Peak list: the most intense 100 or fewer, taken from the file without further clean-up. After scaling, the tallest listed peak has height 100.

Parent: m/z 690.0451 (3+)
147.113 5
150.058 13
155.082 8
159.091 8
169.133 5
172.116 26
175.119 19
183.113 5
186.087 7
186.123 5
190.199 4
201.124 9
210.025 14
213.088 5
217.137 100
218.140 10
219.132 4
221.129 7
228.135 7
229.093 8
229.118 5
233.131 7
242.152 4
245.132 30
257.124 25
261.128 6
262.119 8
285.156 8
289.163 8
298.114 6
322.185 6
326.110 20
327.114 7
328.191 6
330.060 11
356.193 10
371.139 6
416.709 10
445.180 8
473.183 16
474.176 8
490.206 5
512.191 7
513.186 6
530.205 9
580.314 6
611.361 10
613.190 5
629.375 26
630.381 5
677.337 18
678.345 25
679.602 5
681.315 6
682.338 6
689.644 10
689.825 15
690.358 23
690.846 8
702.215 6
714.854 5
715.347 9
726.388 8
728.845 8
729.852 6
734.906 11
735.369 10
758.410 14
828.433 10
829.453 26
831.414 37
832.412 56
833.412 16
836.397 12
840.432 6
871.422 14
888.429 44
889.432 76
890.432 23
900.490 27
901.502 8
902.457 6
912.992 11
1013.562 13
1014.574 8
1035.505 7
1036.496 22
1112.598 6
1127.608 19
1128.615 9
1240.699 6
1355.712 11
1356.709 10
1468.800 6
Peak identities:
- y1, 175.119
- a2, 217.137
- a2 isotope, 218.140
- internal IAG, 242.152
- b2, 245.132
- internal AGQ, 257.124
- internal GQV, 285.156
- y2, 289.163
- internal AGQV, 356.193
- y5, 629.375
- y5 isotope, 630.381
- y13-NH3^2+, 726.388
- y13^2+, 734.906
- y6, 758.410
- b8, 828.433
- y7, 829.453
- y8, 900.490
- y9, 1013.562
- y9 isotope, 1014.574
- y10, 1127.608
- y10 isotope, 1128.615
- y11, 1240.699
- y12, 1355.712
- y12 isotope, 1356.709
- y13, 1468.800
Match: MIAGQVLDINLAAEP[Oxidation]KVNR [likely]
Measured neutral mass: 2067.113 Da

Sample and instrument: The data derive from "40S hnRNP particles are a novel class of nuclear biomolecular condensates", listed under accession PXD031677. The sample derives from Homo sapiens. Proteolysis: trypsin.